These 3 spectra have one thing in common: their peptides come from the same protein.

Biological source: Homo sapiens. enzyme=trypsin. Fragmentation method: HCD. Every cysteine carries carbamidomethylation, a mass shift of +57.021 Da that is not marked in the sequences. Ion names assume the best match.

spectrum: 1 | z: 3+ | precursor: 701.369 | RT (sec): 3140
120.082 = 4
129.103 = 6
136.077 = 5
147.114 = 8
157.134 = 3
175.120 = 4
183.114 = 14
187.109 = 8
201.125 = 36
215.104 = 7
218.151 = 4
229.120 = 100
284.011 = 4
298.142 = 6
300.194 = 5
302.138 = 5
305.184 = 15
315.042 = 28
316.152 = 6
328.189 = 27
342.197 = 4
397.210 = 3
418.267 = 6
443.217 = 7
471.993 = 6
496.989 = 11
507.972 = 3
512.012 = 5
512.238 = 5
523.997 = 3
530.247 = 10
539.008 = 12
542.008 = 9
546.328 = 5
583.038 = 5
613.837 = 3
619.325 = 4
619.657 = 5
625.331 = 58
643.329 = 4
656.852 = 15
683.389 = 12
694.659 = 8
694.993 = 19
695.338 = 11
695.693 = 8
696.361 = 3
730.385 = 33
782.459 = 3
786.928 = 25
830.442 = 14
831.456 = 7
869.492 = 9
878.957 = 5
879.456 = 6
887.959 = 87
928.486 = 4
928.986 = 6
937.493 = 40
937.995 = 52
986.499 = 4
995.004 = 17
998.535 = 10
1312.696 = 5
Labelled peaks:
147.11,y1
218.15,y2
305.18,y3
418.27,y4
546.33,y5
683.39,y6
342.20,y6^2+
782.46,y7
869.49,y8
998.54,y9
1312.70,y12
656.85,y12^2+
730.39,y13^2+
786.93,y14^2+
830.44,y15^2+
887.96,y16^2+
937.49,y17^2+
995.00,y18^2+
229.12,b2
328.19,b3
443.22,b4
530.25,b5
643.33,b6
129.10,y1-H2O
878.96,y16-H2O^2+
879.46,y16-NH3^2+
928.49,y17-H2O^2+
928.99,y17-NH3^2+
986.50,y18-NH3^2+
512.24,b5-H2O
625.33,b6-H2O
201.13,a2
300.19,a3
695.69,precursor-NH3^3+
187.11,int(SV)
215.10,int(DV)
298.14,int(DSL-H2O)
302.14,int(VDS)
316.15,int(DSL)
120.08,F immonium
938.00,y17^2+ 13C
Proposed sequence: LDVDSLFSNIESVHQISAK (0.99)

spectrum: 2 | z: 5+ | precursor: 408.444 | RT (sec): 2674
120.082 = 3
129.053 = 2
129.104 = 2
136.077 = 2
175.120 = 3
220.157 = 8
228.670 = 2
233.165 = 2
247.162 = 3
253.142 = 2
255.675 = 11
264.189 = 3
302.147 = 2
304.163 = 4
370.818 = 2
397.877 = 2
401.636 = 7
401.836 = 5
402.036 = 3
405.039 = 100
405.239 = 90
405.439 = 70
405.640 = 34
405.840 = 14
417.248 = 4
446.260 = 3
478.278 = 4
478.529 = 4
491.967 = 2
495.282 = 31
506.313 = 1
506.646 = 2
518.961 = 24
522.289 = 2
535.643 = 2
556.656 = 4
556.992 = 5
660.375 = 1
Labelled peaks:
175.12,y1
304.16,y2
417.25,y3
446.26,y10^3+
495.28,y11^3+
518.96,y12^3+
556.66,y13^3+
129.10,b2^2+
660.38,y10-NH3^2+
405.04,precursor-NH3^5+
120.08,F immonium
136.08,Y immonium
405.24,precursor-NH3^5+ 13C
405.44,precursor-NH3^5+ 13C2
405.64,precursor-NH3^5+ 13C3
556.99,y13^3+ 13C
Proposed sequence: KKNLAFLRSRLYMLER (0.99)

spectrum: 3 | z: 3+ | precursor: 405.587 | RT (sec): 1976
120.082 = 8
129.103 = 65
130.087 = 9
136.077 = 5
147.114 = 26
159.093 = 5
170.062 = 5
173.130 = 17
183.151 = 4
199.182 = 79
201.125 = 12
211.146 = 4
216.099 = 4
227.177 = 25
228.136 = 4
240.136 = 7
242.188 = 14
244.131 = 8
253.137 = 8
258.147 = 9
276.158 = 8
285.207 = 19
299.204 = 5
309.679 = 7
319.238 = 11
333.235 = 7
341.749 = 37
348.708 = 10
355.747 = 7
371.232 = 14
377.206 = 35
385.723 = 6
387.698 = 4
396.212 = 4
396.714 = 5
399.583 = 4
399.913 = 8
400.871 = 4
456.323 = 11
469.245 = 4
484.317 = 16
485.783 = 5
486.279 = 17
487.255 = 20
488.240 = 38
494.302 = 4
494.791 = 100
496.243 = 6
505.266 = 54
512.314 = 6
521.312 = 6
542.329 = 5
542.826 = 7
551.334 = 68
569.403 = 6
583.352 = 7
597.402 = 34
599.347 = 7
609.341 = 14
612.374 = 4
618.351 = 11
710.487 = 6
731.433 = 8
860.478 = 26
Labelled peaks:
147.11,y1
276.16,y2
377.21,y3
505.27,y4
253.14,y4^2+
618.35,y5
309.68,y5^2+
731.43,y6
860.48,y7
494.79,y8^2+
551.33,y9^2+
227.18,b2
484.32,b4
597.40,b5
299.20,b5^2+
710.49,b6
355.75,b6^2+
129.10,y1-H2O
130.09,y1-NH3
258.15,y2-H2O
487.26,y4-H2O
488.24,y4-NH3
244.13,y4-H2O^2+
485.78,y8-H2O^2+
486.28,y8-NH3^2+
542.33,y9-H2O^2+
542.83,y9-NH3^2+
199.18,a2
456.32,a4
569.40,a5
399.58,precursor-H2O^3+
399.91,precursor-NH3^3+
242.19,int(IK)
371.23,int(IKE)
Proposed sequence: IIKELIQTEK (0.99)

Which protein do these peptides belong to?
Rho guanine nucleotide exchange factor 38 (ARHGEF38, Q9NXL2).

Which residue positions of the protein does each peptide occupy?
KKNLAFLRSRLYMLER (16-31), IIKELIQTEK (98-107), LDVDSLFSNIESVHQISAK (132-150).

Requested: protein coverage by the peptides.
They cover 6% of the protein, 45 of its 777 residues.